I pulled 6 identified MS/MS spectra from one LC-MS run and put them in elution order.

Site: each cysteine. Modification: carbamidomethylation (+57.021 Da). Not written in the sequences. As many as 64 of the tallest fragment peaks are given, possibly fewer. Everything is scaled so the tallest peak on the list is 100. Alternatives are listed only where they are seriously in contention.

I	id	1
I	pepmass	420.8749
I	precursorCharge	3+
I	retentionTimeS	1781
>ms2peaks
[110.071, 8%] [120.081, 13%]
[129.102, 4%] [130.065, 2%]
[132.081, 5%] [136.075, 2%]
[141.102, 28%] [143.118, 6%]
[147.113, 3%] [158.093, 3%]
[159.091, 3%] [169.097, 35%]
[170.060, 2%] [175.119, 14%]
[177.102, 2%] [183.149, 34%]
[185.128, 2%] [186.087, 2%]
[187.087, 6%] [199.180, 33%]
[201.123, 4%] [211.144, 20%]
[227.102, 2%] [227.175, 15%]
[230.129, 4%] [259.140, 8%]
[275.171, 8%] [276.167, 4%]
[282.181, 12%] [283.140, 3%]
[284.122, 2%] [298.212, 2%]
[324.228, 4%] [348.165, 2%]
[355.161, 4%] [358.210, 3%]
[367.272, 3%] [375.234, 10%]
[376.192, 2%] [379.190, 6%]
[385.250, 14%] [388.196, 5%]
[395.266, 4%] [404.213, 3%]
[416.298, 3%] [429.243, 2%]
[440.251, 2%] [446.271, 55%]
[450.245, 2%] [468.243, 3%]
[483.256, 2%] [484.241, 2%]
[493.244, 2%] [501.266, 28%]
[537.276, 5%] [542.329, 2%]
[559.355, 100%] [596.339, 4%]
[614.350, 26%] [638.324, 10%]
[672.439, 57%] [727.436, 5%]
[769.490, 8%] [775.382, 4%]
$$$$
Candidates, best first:
1. AWEVHTSFQR: 0.90
Neutral mass: 1259.603 Da
Annotated peaks:
| m/z | ion |
|---|---|
| 110.071 | immonium H |
| 120.081 | immonium F |
| 158.093 | y1-17 |
| 159.091 | immonium W |
| 175.119 | y1 |
| 230.129 | a2 |
| 379.190 | y6-18^2+ |
| 388.196 | y6^2+ |
| 450.245 | y3 |
| 493.244 | y8-18^2+ |
| 537.276 | y4 |
| 638.324 | y5 |
| 775.382 | y6 |

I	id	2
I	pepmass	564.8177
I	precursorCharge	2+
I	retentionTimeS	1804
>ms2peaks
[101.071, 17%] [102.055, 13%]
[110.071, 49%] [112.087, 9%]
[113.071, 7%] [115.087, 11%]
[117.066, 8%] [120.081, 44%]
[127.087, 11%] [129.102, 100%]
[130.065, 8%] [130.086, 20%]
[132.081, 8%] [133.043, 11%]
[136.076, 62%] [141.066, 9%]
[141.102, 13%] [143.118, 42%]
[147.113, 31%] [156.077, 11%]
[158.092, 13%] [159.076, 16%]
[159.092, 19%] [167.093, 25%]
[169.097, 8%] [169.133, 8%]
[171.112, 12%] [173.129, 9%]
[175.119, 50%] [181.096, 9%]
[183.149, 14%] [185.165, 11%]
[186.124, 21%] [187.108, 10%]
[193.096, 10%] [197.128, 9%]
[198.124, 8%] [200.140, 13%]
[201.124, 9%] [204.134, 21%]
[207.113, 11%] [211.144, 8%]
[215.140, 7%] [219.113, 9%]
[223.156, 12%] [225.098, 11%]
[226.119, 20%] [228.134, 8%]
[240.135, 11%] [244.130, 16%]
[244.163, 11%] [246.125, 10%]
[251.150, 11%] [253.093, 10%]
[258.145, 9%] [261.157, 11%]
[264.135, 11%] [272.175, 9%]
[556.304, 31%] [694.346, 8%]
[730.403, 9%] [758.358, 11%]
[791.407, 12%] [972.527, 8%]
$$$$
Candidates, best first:
1. RLEWLQQR: 0.90
Neutral mass: 1127.621 Da
Annotated peaks:
| m/z | ion |
|---|---|
| 101.071 | immonium Q |
| 102.055 | immonium E |
| 112.087 | immonium R-17 |
| 158.092 | y1-17 |
| 159.092 | immonium W |
| 175.119 | y1 |
| 556.304 | p-17^2+ |
| 730.403 | y5 |
| 972.527 | y7 |

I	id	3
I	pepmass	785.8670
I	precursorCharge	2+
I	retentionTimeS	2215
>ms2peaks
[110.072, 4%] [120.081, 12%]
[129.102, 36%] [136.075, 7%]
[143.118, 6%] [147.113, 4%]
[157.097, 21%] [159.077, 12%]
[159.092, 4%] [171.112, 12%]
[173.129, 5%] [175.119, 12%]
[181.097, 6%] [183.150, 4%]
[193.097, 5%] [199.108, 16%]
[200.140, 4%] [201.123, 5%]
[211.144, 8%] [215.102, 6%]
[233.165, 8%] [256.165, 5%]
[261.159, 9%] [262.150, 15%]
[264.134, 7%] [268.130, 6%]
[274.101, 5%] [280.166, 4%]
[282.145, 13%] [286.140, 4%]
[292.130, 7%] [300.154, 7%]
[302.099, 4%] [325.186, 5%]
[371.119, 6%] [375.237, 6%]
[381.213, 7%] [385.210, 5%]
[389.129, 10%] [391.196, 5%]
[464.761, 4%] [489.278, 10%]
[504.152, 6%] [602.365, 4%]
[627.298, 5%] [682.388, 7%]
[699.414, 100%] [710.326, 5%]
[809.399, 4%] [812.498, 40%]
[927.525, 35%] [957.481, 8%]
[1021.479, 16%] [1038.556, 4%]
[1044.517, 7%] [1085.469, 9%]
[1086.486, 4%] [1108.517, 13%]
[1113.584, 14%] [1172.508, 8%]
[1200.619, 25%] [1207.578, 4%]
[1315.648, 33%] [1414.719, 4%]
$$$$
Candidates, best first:
1. TPTVSPDVM(+15.99)WM(+15.99)FK: 0.90
Neutral mass: 1569.719 Da
Annotated peaks:
| m/z | ion |
|---|---|
| 120.081 | immonium F |
| 129.102 | y1-18 |
| 147.113 | y1 |
| 159.092 | immonium W |
| 171.112 | a2 |
| 181.097 | b2-18 |
| 199.108 | b2 |
| 282.145 | b3-18 |
| 300.154 | b3 |
| 381.213 | b4-18 |
| 627.298 | y4 |
| 809.399 | y6-64 |
| 1021.479 | y8-64 |
| 1085.469 | y8 |
| 1108.517 | y9-64 |
| 1172.508 | y9 |
| 1207.578 | y10-64 |

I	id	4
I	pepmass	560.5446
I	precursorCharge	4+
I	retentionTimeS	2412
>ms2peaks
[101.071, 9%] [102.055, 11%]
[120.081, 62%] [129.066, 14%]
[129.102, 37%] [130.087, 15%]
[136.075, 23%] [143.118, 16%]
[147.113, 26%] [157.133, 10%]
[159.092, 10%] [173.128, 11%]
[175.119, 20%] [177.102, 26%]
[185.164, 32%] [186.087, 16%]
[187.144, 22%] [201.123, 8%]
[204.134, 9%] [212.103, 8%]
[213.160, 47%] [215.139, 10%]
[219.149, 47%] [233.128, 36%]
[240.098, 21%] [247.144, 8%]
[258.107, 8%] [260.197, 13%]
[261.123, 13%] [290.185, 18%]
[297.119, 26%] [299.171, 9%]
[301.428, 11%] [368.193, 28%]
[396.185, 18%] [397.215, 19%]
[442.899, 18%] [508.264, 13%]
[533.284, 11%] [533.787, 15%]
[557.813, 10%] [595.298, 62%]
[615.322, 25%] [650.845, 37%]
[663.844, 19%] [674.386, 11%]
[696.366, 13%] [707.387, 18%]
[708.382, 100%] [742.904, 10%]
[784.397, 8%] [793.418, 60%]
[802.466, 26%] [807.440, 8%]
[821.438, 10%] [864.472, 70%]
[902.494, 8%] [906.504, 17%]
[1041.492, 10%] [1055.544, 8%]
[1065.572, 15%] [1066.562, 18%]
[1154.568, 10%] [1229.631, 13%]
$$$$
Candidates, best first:
1. GQNAALEAAIADAEQRGELAIK: 0.90
Neutral mass: 2238.149 Da
Annotated peaks:
| m/z | ion |
|---|---|
| 101.071 | immonium Q |
| 102.055 | immonium E |
| 129.102 | y1-18 |
| 130.087 | y1-17 |
| 147.113 | y1 |
| 186.087 | b2 |
| 260.197 | y2 |
| 557.813 | y10^2+ |
| 615.322 | y11^2+ |
| 650.845 | y12^2+ |
| 707.387 | y13^2+ |
| 742.904 | y14^2+ |
| 1229.631 | y11 |

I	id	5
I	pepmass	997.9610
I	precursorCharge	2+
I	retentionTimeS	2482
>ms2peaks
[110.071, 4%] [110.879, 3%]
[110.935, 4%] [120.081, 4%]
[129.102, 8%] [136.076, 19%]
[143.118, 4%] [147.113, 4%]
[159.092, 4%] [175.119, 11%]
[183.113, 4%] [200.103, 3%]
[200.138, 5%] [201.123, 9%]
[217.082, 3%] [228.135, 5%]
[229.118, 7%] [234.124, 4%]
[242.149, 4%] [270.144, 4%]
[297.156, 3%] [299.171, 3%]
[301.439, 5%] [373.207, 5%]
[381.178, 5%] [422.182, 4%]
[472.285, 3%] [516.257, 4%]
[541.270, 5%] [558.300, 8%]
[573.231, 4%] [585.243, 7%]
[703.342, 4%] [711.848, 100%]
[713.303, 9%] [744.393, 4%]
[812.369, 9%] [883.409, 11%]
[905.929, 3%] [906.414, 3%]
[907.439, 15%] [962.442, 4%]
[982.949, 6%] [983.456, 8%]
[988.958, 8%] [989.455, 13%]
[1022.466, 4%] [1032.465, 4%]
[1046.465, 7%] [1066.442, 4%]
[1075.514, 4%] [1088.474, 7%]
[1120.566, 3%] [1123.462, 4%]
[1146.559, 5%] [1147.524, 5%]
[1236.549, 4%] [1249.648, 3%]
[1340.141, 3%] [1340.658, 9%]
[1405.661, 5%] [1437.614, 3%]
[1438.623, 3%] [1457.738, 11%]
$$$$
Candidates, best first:
1. SPSWDPFRDWYPAQSR: 0.90
Neutral mass: 1993.907 Da
Annotated peaks:
| m/z | ion |
|---|---|
| 120.081 | immonium F |
| 136.076 | immonium Y |
| 159.092 | immonium W |
| 175.119 | y1 |
| 200.103 | AQ internal |
| 297.156 | PAQ internal |
| 516.257 | DPFR internal |
| 541.270 | y5-17 |
| 558.300 | y5 |
| 573.231 | b5 |
| 703.342 | y6-18 |
| 711.848 | y11^2+ |
| 905.929 | y14^2+ |
| 907.439 | y7 |
| 988.958 | p-18^2+ |
| 989.455 | p-17^2+ |
| 1022.466 | y8 |
| 1088.474 | b9 |
| 1405.661 | y11-17 |
| 1437.614 | b11 |
| 1438.623 | b11 iso1 |

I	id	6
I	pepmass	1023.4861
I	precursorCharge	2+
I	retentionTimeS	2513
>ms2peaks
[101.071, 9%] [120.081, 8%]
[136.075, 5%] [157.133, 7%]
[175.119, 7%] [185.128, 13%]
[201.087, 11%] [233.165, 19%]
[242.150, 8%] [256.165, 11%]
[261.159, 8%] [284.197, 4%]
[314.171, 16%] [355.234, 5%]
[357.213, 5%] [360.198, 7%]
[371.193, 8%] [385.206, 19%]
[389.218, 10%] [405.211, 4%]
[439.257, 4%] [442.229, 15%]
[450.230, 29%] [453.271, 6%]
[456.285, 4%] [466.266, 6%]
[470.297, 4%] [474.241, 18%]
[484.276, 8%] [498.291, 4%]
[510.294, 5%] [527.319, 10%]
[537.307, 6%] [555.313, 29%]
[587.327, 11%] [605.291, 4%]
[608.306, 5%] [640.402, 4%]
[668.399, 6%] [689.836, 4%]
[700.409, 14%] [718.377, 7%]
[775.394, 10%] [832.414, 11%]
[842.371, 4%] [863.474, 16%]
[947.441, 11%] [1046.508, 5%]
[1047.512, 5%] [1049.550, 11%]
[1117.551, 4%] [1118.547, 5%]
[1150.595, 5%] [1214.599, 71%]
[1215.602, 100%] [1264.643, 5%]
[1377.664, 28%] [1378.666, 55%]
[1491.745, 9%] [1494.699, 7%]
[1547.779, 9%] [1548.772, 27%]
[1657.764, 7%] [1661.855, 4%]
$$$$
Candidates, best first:
1. FIQYDDNTWYLINGQR: 0.99
Neutral mass: 2044.958 Da
Annotated peaks:
| m/z | ion |
|---|---|
| 101.071 | immonium Q |
| 120.081 | immonium F |
| 136.075 | immonium Y |
| 175.119 | y1 |
| 233.165 | a2 |
| 261.159 | b2 |
| 360.198 | y3 |
| 389.218 | b3 |
| 405.211 | IQY internal |
| 474.241 | y4 |
| 587.327 | y5 |
| 700.409 | y6 |
| 863.474 | y7 |
| 1049.550 | y8 |
| 1150.595 | y9 |
| 1264.643 | y10 |
| 1494.699 | y12 |
| 1657.764 | y13 |

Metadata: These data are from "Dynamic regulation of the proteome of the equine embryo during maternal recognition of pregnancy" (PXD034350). Origin (species): Equus caballus. Experimental condition: material: embryo (conceptus). Digestion was done with trypsin. How were the spectra acquired? On Q Exactive HF, using HCD.